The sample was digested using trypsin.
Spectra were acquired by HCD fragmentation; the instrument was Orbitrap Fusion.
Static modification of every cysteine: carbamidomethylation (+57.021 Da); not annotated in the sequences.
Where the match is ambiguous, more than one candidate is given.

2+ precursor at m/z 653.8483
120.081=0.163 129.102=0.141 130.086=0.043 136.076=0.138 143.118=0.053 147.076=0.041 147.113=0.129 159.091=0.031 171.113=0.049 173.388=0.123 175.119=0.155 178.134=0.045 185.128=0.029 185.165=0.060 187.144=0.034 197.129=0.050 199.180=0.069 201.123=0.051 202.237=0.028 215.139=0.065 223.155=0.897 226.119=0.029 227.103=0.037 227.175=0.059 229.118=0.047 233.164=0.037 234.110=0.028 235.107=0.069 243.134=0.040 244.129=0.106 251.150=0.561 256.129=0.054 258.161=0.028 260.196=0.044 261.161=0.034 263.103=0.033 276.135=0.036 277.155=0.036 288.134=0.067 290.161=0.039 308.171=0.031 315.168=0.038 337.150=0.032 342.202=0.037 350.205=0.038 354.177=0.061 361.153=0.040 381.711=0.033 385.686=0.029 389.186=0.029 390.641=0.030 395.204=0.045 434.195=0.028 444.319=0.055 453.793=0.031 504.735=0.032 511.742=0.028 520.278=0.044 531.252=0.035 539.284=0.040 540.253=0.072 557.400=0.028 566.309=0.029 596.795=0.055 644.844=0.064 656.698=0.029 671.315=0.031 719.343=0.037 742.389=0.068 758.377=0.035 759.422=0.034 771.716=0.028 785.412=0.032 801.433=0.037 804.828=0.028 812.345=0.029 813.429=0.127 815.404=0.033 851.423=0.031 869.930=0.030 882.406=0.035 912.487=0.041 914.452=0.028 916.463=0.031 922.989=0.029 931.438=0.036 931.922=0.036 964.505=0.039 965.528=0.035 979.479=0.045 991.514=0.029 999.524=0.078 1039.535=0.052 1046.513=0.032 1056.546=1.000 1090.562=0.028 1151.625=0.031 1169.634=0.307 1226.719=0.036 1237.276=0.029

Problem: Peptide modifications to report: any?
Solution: No, none.

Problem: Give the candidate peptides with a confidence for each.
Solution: HIGSVASFFVSR 99%

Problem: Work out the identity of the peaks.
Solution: [(120.081, "immonium F"), (143.118, "internal IG-CO"), (171.113, "internal IG"), (175.119, "y1"), (223.155, "a2"), (226.119, "internal GSV-H2O"), (235.107, "internal SF"), (244.129, "internal GSV"), (251.150, "b2"), (290.161, "b3-H2O"), (308.171, "b3"), (315.168, "internal GSVA"), (395.204, "b4"), (644.844, "precursor-H2O²⁺"), (742.389, "y6"), (813.429, "y7"), (912.487, "y8"), (999.524, "y9"), (1056.546, "y10"), (1151.625, "y11-H2O"), (1169.634, "y11")]

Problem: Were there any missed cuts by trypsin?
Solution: There are none.

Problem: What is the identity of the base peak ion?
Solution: The peak at m/z 1056.546 is the ion y10, which here means the last 10 residues (GSVASFFVSR), charge 1+.

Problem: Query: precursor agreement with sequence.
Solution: Calculation gives m/z 653.8488, hence an error of -0.7 ppm.